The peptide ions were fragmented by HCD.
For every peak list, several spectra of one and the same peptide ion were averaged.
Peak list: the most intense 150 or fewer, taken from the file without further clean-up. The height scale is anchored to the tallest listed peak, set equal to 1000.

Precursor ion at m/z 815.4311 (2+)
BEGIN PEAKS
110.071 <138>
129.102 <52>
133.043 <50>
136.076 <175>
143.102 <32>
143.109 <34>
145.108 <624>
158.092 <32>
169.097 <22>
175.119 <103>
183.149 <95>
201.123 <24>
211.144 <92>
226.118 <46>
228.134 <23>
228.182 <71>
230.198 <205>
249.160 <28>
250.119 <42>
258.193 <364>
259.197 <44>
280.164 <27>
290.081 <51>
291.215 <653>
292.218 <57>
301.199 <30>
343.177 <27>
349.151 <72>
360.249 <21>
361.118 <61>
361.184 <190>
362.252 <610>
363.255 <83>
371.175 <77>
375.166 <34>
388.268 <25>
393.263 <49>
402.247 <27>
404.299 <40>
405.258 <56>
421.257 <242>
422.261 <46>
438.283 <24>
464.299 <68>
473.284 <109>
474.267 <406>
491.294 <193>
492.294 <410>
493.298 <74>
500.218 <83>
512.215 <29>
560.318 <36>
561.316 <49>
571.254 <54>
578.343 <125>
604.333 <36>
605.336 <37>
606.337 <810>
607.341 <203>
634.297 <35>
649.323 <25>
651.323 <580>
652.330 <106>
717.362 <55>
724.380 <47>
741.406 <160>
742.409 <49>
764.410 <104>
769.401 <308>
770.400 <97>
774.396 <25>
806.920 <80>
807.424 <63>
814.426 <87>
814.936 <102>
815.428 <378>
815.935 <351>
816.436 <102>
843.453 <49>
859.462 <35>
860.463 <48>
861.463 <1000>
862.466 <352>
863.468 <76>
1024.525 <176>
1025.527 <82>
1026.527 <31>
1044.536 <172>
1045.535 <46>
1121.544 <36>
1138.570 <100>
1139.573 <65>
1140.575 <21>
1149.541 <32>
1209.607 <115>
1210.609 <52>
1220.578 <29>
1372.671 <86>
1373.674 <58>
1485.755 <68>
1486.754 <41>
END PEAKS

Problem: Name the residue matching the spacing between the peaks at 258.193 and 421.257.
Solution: The spacing comes out at 163.064. That corresponds to tyrosine (Y), residue mass 163.063.

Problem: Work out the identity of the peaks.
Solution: y1 +K[+144.1021] (291.215) | y2 +A (362.252) | y3 +E (491.294) | y4 +C[+57.0215] (651.323) | y5 +I (764.410) | y6 +P (861.463) | y7 +Y (1024.525) | y8 +N (1138.570) | y9 +A (1209.607) | y10 +Y (1372.671) | b1 +[+144.1021]-L (258.193) | b2 +Y (421.257) | b3 +A (492.294) | b4 +N (606.337) | b5 +Y (769.401) | y3-H2O (473.284) | y4-NH3 (634.297) | y6-H2O (843.453) | a1 (230.198) | a2 (393.263) | a3 (464.299) | a4 (578.343) | a5 (741.406) | precursor-NH3^2+ (806.920) | precursor^2+ (815.428) | PI-CO internal (183.149) | PI internal (211.144) | C[+57.0215]E internal (290.081) | YAN internal (349.151) | C[+57.0215]EA internal (361.118) | PIC[+57.0215] internal (371.175) | NYP internal (375.166) | PIC[+57.0215]E internal (500.218) | YANY internal (512.215) | PIC[+57.0215]EA internal (571.254) | immonium C(cam) (133.043) | immonium Y (136.076) | cleaved tag (145.108) | b1 iso1 (259.197) | y1 iso1 (292.218) | y2 iso1 (363.255) | b2 iso1 (422.261) | b3 iso1 (493.298) | b4 iso1 (607.341) | y4 iso1 (652.330) | a5 iso1 (742.409) | b5 iso1 (770.400) | precursor-NH3^2+ iso1 (807.424) | precursor^2+ iso1 (815.935) | precursor^2+ iso2 (816.436) | y6 iso1 (862.466) | y6 iso2 (863.468) | y7 iso1 (1025.527) | y7 iso2 (1026.527) | y8 iso1 (1139.573) | y8 iso2 (1140.575) | y9 iso1 (1210.609) | y10 iso1 (1373.674)

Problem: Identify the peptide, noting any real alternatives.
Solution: [+144.1021]-LYANYPIC[+57.0215]EAK[+144.1021] [99%]

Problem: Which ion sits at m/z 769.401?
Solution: m/z 769.401 represents b5, namely the first 5 residues (LYANY), charge 1+.

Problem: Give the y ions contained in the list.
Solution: y1, y2, y3, y4, y5, y6, y7, y8, y9 and y10.

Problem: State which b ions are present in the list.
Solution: b1, b2, b3, b4 and b5.